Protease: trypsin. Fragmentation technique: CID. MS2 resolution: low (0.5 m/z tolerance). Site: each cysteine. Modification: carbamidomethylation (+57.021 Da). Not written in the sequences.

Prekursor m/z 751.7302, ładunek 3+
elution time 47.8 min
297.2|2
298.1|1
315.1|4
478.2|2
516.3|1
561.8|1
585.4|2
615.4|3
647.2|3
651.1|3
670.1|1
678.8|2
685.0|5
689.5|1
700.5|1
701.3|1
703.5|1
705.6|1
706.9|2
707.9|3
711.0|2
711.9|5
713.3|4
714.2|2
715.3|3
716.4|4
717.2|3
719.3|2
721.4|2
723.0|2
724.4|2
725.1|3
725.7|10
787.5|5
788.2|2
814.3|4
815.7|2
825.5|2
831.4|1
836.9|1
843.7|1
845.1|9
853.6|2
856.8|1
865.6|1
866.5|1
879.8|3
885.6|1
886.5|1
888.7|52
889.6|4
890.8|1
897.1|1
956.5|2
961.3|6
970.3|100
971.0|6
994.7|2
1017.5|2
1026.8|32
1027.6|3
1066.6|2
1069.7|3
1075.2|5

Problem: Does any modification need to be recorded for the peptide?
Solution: No modifications to list.

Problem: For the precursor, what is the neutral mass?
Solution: The expression (m/z − 1.00728) × 3 evaluates to 2252.169 Da.

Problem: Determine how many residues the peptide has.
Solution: Length: 19 residues.

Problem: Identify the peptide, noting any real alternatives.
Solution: NSLYSDCIIEDKTVVLQKK 0.99

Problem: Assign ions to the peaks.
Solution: b3 at 315.1 | y5 at 615.4 | y11^2+ at 651.1 | y13^2+ at 787.5 | y7 at 815.7 | y14^2+ at 845.1 | y15^2+ at 888.7 | y16^2+ at 970.3 | y17^2+ at 1026.8

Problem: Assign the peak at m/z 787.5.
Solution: That peak, m/z 787.5, is y13^2+: the last 13 residues (CIIEDKTVVLQKK), charge 2+.

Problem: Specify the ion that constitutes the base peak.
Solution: m/z 970.3: y16^2+, the last 16 residues (YSDCIIEDKTVVLQKK), charge 2+.

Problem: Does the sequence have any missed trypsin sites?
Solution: The enzyme failed to cut after K12 and K18, giving a count of 2.